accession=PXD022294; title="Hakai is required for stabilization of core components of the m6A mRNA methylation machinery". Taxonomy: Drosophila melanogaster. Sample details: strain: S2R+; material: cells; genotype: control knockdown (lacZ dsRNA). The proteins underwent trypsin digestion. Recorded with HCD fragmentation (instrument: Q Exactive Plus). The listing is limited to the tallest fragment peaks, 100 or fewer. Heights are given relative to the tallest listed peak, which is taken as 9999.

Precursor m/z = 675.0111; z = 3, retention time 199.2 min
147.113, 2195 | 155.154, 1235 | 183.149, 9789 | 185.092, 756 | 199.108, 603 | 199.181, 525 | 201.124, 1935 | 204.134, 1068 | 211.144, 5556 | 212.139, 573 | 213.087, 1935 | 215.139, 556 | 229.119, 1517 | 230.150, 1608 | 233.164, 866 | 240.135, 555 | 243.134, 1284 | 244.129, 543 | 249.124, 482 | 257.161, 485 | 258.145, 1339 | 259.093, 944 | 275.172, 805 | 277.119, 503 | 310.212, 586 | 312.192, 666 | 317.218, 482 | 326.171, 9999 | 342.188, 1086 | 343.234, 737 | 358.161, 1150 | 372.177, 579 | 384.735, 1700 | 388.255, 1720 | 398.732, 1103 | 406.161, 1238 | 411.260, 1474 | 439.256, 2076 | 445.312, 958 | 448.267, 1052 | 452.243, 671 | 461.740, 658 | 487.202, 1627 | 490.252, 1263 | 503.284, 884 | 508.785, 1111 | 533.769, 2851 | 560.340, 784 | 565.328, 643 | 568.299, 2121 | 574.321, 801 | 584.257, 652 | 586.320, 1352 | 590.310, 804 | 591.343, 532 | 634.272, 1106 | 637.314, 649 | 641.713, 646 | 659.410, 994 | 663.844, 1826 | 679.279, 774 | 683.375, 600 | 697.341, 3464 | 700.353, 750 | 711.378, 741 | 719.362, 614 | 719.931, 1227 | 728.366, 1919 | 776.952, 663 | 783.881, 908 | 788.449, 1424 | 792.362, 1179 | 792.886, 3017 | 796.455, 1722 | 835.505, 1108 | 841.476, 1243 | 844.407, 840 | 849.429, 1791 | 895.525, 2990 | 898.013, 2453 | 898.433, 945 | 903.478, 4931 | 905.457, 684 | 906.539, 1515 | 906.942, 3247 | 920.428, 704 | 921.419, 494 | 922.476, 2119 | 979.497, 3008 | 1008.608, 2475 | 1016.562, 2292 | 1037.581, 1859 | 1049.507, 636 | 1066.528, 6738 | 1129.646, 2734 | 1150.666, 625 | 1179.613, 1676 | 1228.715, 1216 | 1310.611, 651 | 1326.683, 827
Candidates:
1) [+26.0157]-LADLEEFISGPNHADIQK | 85%
PTMs: an acetaldehyde adduct on the N-terminus | Monoisotopic mass: 2022.0058 Da | Explained intensity: 59% | Backbone bonds with an ion: 15 of 17
Marked peaks: 147.113 is y1 | 275.172 is y2 | 388.255 is y3 | 503.284 is y4 | 574.321 is y5 | 711.378 is y6 | 922.476 is y8 | 461.740 is y8++ | 979.497 is y9 | 490.252 is y9++ | 1066.528 is y10 | 533.769 is y10++ | 1179.613 is y11 | 590.310 is y11++ | 1326.683 is y12 | 663.844 is y12++ | 728.366 is y13++ | 792.886 is y14++ | 849.429 is y15++ | 906.942 is y16++ | 211.144 is b2 | 326.171 is b3 | 439.256 is b4 | 568.299 is b5 | 697.341 is b6 | 844.407 is b7 | 257.161 is y2-H2O | 258.145 is y2-NH3 | 1049.507 is y10-NH3 | 719.362 is y13-H2O++ | 783.881 is y14-H2O++ | 898.433 is y16-NH3++ | 183.149 is a2 | 411.260 is a4 | 201.124 is internal IS | 215.139 is internal LE-CO | 229.119 is internal DL | 243.134 is internal LE | 249.124 is internal EF-CO | 259.093 is internal EE | 277.119 is internal EF | 358.161 is internal DLE | 372.177 is internal LEE | 406.161 is internal EEF | 487.202 is internal DLEE